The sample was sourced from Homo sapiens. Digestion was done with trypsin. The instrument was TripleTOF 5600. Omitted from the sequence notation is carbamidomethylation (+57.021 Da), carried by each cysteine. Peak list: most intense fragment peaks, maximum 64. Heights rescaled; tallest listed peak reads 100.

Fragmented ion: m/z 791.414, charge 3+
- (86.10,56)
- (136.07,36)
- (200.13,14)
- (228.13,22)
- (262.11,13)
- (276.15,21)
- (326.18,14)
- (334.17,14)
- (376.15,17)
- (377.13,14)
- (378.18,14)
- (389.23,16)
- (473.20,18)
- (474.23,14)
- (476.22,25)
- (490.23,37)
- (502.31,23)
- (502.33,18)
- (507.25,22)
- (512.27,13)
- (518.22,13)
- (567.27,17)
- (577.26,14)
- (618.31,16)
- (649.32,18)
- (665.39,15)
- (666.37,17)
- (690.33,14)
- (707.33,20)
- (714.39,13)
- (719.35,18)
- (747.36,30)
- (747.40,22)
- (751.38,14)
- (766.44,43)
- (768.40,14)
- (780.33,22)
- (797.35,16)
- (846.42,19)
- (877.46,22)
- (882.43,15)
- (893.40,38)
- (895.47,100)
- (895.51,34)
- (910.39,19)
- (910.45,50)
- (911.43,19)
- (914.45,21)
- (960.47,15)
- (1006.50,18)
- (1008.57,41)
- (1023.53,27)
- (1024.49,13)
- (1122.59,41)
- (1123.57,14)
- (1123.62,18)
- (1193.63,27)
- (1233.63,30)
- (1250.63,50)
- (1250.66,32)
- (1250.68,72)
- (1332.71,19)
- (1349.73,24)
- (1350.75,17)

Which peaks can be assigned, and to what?
276.15 (y2 +EK); 389.23 (y3 +L); 502.31 (y4 +L); 665.39 (y5 +Y); 766.44 (y6 +T); 895.47 (y7 +E); 1008.57 (y8 +I); 1193.63 (y10 +AN); 1250.66 (y11 +G); 1349.73 (y12 +V); 490.23 (b4); 690.33 (b6 +VT); 747.36 (b7 +G); 910.45 (b8 +Y); 1023.53 (b9 +I); 1122.59 (b10 +V); 1250.63 (b12 +GA); 877.46 (y7-H2O); 1332.71 (y12-NH3); 666.37 (y12-H2O++); 473.20 (b4-NH3); 893.40 (b8-NH3); 1006.50 (b9-NH3); 1233.63 (b12-NH3); 882.43 (a8); 334.17 (internal GYI); 476.22 (internal NFDV); 86.10 (imm L/I); 136.07 (imm Y)

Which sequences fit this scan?
INFDVTGYIVGANIETYLLEK (prob. 0.99)

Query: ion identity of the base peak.
Ion y7 is the peak at m/z 895.47: the last 7 residues (ETYLLEK), charge 1+.

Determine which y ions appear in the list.
y2, y3, y4, y5, y6, y7, y8, y10, y11 and y12.

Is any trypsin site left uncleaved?
Count: 0.

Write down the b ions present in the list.
b4, b6, b7, b8, b9, b10 and b12.